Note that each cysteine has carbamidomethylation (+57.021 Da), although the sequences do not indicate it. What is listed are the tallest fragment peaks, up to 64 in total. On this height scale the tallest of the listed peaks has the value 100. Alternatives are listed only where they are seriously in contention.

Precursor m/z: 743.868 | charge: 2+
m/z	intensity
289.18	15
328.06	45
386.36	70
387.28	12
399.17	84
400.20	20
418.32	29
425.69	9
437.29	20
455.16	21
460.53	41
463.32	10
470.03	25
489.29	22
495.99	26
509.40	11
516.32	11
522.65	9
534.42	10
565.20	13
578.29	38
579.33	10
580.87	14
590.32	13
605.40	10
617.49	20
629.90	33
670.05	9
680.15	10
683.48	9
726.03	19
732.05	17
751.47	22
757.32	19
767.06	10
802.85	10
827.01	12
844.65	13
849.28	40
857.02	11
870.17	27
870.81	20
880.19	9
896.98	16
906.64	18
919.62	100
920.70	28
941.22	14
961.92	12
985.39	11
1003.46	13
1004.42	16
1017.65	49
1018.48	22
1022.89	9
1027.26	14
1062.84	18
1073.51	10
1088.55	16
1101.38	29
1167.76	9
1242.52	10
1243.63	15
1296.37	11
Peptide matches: {"[Acetyl]-ADVAAPAPAKS[Phospho]PAAK": "99%"}
Explained intensity: 53% | Backbone bonds with an ion: 7 of 14 | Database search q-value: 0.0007 | Neutral mass: 1485.721 Da | Residues the ladder does not order: A1-D2, P6-A7, P8-S11, A13-K15
Fragment annotation: 289.18 y3, 328.06 b3, 386.36 y4, 387.28 y4 iso1, 399.17 b4, 400.20 b4 iso1, 455.16 y5-H3PO4, 460.53 y10-H3PO4++ or y9++, 470.03 b5, 509.40 y10++, 629.90 y13++, 751.47 y8-H3PO4, 849.28 y8, 919.62 y10-H3PO4, 920.70 y10-H3PO4 iso1, 1003.46 b11-H3PO4, 1017.65 y10, 1018.48 y10 iso1, 1088.55 y11, 1101.38 b11, 1242.52 b14-H3PO4

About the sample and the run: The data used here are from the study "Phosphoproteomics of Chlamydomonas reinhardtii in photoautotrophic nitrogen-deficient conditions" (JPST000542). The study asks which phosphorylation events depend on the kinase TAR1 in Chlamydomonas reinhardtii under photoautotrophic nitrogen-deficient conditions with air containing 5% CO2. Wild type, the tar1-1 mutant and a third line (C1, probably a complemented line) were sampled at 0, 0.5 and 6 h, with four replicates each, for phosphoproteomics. Phosphopeptide-enriched digests of Chlamydomonas cells analysed by LC-MS/MS on an LTQ Orbitrap. Experimental condition: organism: Chlamydomonas reinhardtii; material: cells; genotype: wild type; medium: photoautotrophic, nitrogen-deficient, air with 5% CO2. The digest was prepared with trypsin. Spectra were acquired on LTQ Orbitrap. Fragment masses are of low resolution, good to about 0.5 m/z.